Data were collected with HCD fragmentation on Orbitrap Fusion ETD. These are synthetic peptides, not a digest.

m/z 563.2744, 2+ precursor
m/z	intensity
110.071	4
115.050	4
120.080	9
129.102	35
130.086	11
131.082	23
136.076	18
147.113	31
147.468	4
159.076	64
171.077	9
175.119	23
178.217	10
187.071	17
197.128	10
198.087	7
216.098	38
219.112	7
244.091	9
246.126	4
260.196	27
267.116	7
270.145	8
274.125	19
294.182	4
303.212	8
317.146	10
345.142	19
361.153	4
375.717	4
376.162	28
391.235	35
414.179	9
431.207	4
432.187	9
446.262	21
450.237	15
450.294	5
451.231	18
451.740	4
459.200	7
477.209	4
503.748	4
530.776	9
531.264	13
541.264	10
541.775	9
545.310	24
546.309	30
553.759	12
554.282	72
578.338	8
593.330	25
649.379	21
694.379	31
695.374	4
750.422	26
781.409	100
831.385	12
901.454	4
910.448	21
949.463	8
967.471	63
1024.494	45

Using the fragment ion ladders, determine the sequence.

With m/z 563.2744 and charge 2+, the precursor has a neutral mass of 1124.534 Da.

The y series is read from the C-terminus and starts from water plus a proton (19.018):
y1 147.113: +128.095 = K
y2 260.196: +113.083 = L/I
y? 446.262: +186.066 = a gap (could be W, or A + D, or E + G, in either order)
y? 593.330: +147.068 = F
y? 694.379: +101.049 = T
y? 781.409: +87.030 = S
y? 910.448: +129.039 = E
y? 967.471: +57.023 = G
y? 1024.494: +57.023 = G
From the last y ion up to MH+: 101.05 = T

b series, read from the N-terminus, starting from a proton (1.007):
b2 159.076: +158.069 = a gap (could be A + S, or G + T, in either order)
b3 216.098: +57.022 = G
b4 345.142: +129.044 = E

These singly charged ions give only part of the sequence: TGGESTF[gap 186.066]LK. L stands for leucine or isoleucine, which have the same mass.

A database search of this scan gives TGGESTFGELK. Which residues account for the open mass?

GE weighs 186.064, for the gap of 186.066.
Whole peptide: calculated 1124.535 Da, measured 1124.534.

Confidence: very strong, 99%
Identified fragments: internal GG = 115.050, immonium F = 120.080, y1-H2O+ = 129.102, y1-NH3+ = 130.086, a2+ = 131.082, y1+ = 147.113, b2+ = 159.076, internal GE = 187.071, b3-H2O+ = 198.087, b3+ = 216.098, internal GGE = 244.091, y2+ = 260.196, a4+ = 317.146, b4+ = 345.142, y4+ = 446.262, y10-H2O++ = 503.748, y5+ = 593.330, y6+ = 694.379, y6+ M+1 = 695.374, y7+ = 781.409, y8+ = 910.448, y9-H2O+ = 949.463, y9+ = 967.471, y10+ = 1024.494